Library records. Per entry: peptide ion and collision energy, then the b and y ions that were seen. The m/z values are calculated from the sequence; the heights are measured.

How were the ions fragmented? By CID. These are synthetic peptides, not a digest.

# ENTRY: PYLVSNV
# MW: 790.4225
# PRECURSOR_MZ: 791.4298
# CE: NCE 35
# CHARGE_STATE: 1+
peak | peak_mz | Height | ion
----- | ----- | ----- | -----
1 | 232.129 | 2 | y_2
2 | 261.123 | 37 | b_2
3 | 319.161 | 6 | y_3
4 | 374.207 | 99 | b_3
5 | 418.230 | 18 | y_4
6 | 473.276 | 100 | b_4
7 | 531.314 | 19 | y_5
8 | 560.308 | 59 | b_5
9 | 674.351 | 58 | b_6
10 | 694.377 | 3 | y_6
$$$$

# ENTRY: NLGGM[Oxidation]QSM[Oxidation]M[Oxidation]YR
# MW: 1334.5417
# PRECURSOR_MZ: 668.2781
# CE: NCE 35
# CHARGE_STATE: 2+
peak | peak_mz | Height | ion
----- | ----- | ----- | -----
1 | 228.134 | 13 | b_2
2 | 285.156 | 4 | b_3
3 | 338.182 | 12 | y_2
4 | 342.177 | 3 | b_4
5 | 485.218 | 16 | y_3
6 | 489.213 | 8 | b_5
7 | 497.693 | 8 | y_7++
8 | 526.204 | 6 | y_8++
9 | 554.715 | 100 | y_9++
10 | 611.257 | 48 | y_10++
11 | 617.271 | 12 | b_6
12 | 632.253 | 19 | y_4
13 | 704.303 | 3 | b_7
14 | 719.285 | 39 | y_5
15 | 847.344 | 30 | y_6
16 | 851.339 | 4 | b_8
17 | 994.379 | 9 | y_7
18 | 998.374 | 5 | b_9
19 | 1051.401 | 20 | y_8
20 | 1108.422 | 72 | y_9
21 | 1161.437 | 8 | b_10
$$$$

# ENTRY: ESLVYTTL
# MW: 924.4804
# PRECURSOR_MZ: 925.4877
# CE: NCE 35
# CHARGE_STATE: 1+
peak | peak_mz | Height | ion
----- | ----- | ----- | -----
1 | 330.166 | 9 | b_3
2 | 334.197 | 1 | y_3
3 | 429.234 | 19 | b_4
4 | 497.261 | 26 | y_4
5 | 592.298 | 34 | b_5
6 | 596.329 | 13 | y_5
7 | 693.345 | 60 | b_6
8 | 709.413 | 12 | y_6
9 | 794.393 | 100 | b_7
$$$$

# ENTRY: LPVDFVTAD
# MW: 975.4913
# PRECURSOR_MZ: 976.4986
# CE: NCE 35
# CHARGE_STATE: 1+
peak | peak_mz | Height | ion
----- | ----- | ----- | -----
1 | 310.213 | 3 | b_3
2 | 425.239 | 18 | b_4
3 | 572.308 | 15 | b_5
4 | 671.376 | 100 | b_6
5 | 772.424 | 23 | b_7
6 | 843.461 | 81 | b_8
7 | 863.415 | 10 | y_8
$$$$

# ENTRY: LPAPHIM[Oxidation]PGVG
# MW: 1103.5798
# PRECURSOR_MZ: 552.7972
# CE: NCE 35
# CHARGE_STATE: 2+
peak | peak_mz | Height | ion
----- | ----- | ----- | -----
1 | 175.108 | 1 | y_2
2 | 211.144 | 2 | b_2
3 | 282.181 | 3 | b_3
4 | 329.182 | 34 | y_4
5 | 388.710 | 2 | b_7++
6 | 412.210 | 1 | y_8++
7 | 437.236 | 3 | b_8++
8 | 447.729 | 2 | y_9++
9 | 465.747 | 23 | b_9++
10 | 476.217 | 8 | y_5
11 | 496.255 | 20 | y_10++
12 | 515.281 | 100 | b_10++
13 | 516.293 | 33 | b_5
14 | 589.301 | 2 | y_6
15 | 629.377 | 10 | b_6
16 | 776.412 | 51 | b_7
17 | 823.413 | 5 | y_8
18 | 894.450 | 5 | y_9
19 | 930.487 | 6 | b_9
20 | 991.503 | 1 | y_10
$$$$